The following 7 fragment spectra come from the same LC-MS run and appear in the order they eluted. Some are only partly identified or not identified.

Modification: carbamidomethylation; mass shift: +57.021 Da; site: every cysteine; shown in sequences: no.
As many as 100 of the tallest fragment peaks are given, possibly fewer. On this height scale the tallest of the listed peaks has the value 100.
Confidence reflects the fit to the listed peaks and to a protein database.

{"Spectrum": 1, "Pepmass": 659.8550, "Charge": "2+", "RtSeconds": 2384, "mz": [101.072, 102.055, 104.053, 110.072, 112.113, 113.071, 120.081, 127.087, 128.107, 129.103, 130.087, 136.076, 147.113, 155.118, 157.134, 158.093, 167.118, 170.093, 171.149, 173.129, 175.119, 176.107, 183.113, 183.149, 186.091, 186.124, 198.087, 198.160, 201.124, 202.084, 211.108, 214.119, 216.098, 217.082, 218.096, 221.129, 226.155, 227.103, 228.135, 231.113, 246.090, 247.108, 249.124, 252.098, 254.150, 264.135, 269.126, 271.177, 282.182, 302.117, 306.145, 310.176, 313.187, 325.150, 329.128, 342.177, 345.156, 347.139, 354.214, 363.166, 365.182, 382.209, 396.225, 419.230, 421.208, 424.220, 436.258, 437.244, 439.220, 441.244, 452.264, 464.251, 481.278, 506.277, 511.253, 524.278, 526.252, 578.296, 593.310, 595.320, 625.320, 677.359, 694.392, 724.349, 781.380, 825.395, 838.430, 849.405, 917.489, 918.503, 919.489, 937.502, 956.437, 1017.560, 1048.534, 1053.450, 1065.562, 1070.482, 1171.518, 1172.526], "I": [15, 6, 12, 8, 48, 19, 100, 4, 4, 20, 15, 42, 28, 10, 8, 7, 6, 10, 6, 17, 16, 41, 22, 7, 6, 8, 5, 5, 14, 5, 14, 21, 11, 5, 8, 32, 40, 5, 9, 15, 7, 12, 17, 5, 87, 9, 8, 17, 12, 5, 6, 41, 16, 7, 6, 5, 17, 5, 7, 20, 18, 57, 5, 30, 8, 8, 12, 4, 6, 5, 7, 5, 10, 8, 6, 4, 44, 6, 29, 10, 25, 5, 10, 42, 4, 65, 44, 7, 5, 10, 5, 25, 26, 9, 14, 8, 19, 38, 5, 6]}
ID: (+26)-LNQVNVVSEYK
How sure: 55%
Fragment annotation: 101.072 is imm(Q); 102.055 is imm(E); 112.113 is a1; 129.103 is y1-H2O; 130.087 is y1-NH3; 136.076 is imm(Y); 147.113 is y1; 226.155 is a2; 254.150 is b2; 310.176 is y2; 313.187 is VNV internal; 342.177 is NQV internal; 354.214 is a3; 365.182 is b3-NH3; 382.209 is b3; 421.208 is y3-H2O; 439.220 is y3; 441.244 is QVNV internal; 464.251 is b4-NH3; 481.278 is b4; 524.278 is y9-H2O++; 526.252 is y4; 578.296 is b5-NH3; 595.320 is b5; 625.320 is y5; 677.359 is b6-NH3; 694.392 is b6; 838.430 is y7; 919.489 is y8-H2O; 937.502 is y8; 1048.534 is y9-NH3; 1065.562 is y9

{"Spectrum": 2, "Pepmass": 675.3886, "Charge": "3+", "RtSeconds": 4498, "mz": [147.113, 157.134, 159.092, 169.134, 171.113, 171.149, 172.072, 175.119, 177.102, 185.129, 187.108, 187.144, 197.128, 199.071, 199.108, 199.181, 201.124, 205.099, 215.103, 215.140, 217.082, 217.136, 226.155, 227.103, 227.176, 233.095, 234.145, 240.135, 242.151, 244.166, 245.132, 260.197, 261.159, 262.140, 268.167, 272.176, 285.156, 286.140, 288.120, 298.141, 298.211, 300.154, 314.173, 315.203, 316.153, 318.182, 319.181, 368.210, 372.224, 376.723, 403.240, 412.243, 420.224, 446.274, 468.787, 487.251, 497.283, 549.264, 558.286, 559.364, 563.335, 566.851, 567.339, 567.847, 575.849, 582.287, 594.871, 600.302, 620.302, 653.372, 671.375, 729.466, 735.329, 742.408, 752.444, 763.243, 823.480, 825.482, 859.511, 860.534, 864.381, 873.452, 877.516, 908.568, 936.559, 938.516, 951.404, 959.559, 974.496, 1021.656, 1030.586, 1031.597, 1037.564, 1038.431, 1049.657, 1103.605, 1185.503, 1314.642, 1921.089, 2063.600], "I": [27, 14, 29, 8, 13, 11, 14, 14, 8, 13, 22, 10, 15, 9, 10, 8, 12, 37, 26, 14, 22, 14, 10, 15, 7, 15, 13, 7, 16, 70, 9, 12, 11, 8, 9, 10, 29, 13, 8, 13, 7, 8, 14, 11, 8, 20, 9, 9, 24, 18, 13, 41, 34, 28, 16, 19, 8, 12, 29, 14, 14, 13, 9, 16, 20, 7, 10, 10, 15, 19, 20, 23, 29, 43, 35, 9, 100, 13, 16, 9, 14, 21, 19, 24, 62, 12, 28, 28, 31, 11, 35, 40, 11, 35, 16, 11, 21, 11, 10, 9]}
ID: QTRPVAVALLTMALADGAPK at M+1
How sure: 98%
Modified residues: none | Chemical formula: C89H155N25O26S | Cleavages seen: 14 of 19
Fragment annotation: 147.113 is y1; 226.155 is y2-H2O; 242.151 is AVA internal; 244.166 is y2; 268.167 is PVA internal; 298.211 is ALL internal; 300.154 is LAD internal; 315.203 is y3; 318.182 is b6-H2O++; 368.210 is b3-H2O; 372.224 is y4; 376.723 is b7++; 403.240 is b8-H2O++; 412.243 is b8++; 468.787 is b9++; 487.251 is y5; 558.286 is y6; 566.851 is b11-H2O++; 567.339 is b11-NH3++; 575.849 is b11++; 653.372 is b6; 671.375 is y7; 742.408 is y8; 752.444 is b7; 823.480 is b8; 873.452 is y9; 908.568 is a9; 936.559 is b9; 974.496 is y10; 1021.656 is a10; 1049.657 is b10

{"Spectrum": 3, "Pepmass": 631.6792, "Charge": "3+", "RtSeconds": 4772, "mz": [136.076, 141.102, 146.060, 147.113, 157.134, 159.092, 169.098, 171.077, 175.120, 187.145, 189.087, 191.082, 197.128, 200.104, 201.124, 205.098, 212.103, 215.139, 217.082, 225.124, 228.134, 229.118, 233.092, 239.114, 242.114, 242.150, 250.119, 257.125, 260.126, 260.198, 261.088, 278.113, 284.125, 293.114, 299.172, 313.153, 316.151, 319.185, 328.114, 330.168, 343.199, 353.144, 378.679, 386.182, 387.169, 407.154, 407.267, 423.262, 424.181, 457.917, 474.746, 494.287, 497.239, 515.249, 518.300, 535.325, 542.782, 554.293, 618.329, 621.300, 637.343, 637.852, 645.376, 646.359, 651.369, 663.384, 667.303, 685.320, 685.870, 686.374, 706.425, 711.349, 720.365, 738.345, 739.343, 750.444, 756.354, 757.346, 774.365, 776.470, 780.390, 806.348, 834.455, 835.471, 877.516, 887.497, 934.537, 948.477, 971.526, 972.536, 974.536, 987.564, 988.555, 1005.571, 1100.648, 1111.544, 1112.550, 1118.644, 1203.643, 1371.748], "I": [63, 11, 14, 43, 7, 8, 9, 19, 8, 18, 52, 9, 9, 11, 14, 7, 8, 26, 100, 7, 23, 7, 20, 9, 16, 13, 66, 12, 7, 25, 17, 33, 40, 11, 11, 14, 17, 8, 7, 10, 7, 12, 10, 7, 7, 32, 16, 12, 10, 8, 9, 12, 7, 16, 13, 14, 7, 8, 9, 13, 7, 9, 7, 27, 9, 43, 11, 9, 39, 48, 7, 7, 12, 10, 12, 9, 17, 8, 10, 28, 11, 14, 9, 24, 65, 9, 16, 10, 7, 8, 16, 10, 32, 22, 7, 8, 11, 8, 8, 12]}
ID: SEVQASTALQTIQQFLK at M+1
How sure: 99%
Modified residues: none | Chemical formula: C83H138N22O28 | Cleavages seen: 12 of 16
Fragment annotation: 147.113 is y1; 189.087 is a2; 217.082 is b2; 242.114 is AST-H2O internal; 260.126 is AST internal; 260.198 is y2; 299.172 is VQA internal; 316.151 is b3; 343.199 is LQT internal; 407.267 is y3; 494.287 is y8-H2O++; 497.239 is b5-H2O; 515.249 is b5; 518.300 is y4-NH3; 535.325 is y4; 646.359 is y5-NH3; 663.384 is y5; 685.320 is b7-H2O; 756.354 is b8-H2O; 774.365 is b8; 776.470 is y6; 877.516 is y7; 987.564 is y8-H2O; 988.555 is y8-NH3; 1005.571 is y8; 1100.648 is y9-H2O

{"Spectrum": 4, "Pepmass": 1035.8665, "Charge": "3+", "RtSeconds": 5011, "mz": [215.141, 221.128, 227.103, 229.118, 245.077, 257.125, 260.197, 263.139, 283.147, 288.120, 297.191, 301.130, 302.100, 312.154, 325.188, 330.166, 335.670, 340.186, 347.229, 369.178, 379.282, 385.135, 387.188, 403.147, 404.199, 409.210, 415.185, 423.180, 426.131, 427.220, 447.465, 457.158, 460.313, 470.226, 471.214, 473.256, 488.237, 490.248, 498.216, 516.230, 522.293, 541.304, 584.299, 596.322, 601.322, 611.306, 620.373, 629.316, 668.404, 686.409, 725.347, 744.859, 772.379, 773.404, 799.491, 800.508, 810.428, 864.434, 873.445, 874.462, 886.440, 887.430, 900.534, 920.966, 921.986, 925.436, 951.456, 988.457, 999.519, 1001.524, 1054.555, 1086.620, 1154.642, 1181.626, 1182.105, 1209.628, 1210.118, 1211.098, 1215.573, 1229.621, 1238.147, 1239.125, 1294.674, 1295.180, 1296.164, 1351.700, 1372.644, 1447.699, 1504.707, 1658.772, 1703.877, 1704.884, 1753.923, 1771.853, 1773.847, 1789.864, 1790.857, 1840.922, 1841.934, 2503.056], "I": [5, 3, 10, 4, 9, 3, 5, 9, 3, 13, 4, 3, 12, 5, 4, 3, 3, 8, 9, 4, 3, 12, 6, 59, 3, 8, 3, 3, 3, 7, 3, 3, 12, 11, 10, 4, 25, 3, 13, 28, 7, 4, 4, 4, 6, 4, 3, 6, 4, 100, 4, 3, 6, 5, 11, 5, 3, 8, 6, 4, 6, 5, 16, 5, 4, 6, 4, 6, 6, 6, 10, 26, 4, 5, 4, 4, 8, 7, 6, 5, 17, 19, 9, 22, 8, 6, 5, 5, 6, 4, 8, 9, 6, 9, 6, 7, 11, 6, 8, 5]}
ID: TGEDIIGGPLFYHNTDTSVWTIPELSLK at M+2
How sure: 99%
Modified residues: none | Chemical formula: C142H215N33O45 | Cleavages seen: 14 of 27
Fragment annotation: 215.141 is TI internal; 227.103 is PE internal; 229.118 is DI internal; 245.077 is ED internal; 260.197 is y2; 288.120 is b3; 301.130 is YH internal; 302.100 is GED internal; 312.154 is ELS-H2O internal; 325.188 is IGGP internal; 330.166 is ELS internal; 340.186 is IPE internal; 347.229 is y3; 385.135 is b4-H2O; 403.147 is b4; 415.185 is GEDI internal; 427.220 is PELS internal; 460.313 is y4; 488.237 is a5; 498.216 is b5-H2O; 516.230 is b5; 601.322 is a6; 611.306 is b6-H2O; 629.316 is b6; 668.404 is y6-H2O; 686.409 is y6; 725.347 is b8-H2O; 772.379 is PLFYHN internal; 799.491 is y7; 900.534 is y8; 920.966 is y16++; 1086.620 is y9; 1209.628 is y21++; 1229.621 is y22-NH3++; 1238.147 is y22++; 1294.674 is y23++; 1295.180 is y23++ 13C; 1703.877 is y15; 1704.884 is y15 13C

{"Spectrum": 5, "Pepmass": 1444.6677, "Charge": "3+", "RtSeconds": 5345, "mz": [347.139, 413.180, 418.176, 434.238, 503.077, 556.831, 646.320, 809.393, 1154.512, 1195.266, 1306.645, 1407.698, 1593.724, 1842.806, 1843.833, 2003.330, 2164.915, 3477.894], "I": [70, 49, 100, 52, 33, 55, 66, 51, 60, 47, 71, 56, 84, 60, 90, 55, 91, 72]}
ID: SCVALNPVVNIATMHDITDIPEWCYFEGTGEYPDWTK at M+3
How sure: 55%
Fragment annotation: 347.139 is b3; 413.180 is PEW internal; 418.176 is b4; 434.238 is y3; 646.320 is y5; 809.393 is y6; 1842.806 is y31++; 2164.915 is y17

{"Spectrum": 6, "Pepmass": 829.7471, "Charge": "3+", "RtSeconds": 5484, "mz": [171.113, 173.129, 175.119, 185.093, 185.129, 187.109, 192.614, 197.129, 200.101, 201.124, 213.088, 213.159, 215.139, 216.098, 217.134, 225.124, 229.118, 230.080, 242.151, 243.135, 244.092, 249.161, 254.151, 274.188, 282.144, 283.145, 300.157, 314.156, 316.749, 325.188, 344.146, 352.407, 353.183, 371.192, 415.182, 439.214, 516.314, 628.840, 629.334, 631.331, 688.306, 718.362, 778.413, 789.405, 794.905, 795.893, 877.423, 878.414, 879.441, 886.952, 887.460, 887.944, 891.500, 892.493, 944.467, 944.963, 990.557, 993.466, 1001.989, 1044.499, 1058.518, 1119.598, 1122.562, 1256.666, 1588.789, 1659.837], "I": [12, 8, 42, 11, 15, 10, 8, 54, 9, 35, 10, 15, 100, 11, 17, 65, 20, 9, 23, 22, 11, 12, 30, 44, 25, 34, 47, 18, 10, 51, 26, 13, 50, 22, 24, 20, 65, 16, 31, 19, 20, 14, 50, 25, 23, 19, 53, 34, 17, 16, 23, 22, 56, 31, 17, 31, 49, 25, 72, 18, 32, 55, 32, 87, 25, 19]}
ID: ELGAIDDIASNMHEVLFDIEVR at M+1
How sure: 99%
Modified residues: none | Chemical formula: C108H172N28O37S | Cleavages seen: 17 of 21
Fragment annotation: 171.113 is LG internal; 175.119 is y1; 185.129 is AI internal; 201.124 is ID-CO internal; 213.159 is VL internal; 215.139 is a2; 225.124 is b2-H2O; 229.118 is ID internal; 242.151 is LGA internal; 243.135 is b2; 274.188 is y2; 282.144 is b3-H2O; 300.157 is b3; 344.146 is IDD internal; 353.183 is b4-H2O; 371.192 is b4; 415.182 is AIDD internal; 516.314 is y4; 628.840 is y10++; 631.331 is y5; 778.413 is y6; 794.905 is y13++; 886.952 is y15++; 887.460 is y15++ 13C; 891.500 is y7; 944.467 is y16++; 944.963 is y16++ 13C; 990.557 is y8; 993.466 is y17-NH3++; 1001.989 is y17++; 1058.518 is y18++; 1119.598 is y9; 1122.562 is y20++; 1256.666 is y10; 1588.789 is y13; 1659.837 is y14

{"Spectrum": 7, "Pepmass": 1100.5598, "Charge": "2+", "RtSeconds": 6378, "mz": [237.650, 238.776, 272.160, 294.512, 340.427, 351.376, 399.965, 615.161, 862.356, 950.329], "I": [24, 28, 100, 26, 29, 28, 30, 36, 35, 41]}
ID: TLEIDGDVEIQTVTINDAPGV at M+1
How sure: 60%
Fragment annotation: 272.160 is y3

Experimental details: Protease: trypsin. For these spectra the fragmentation method was HCD.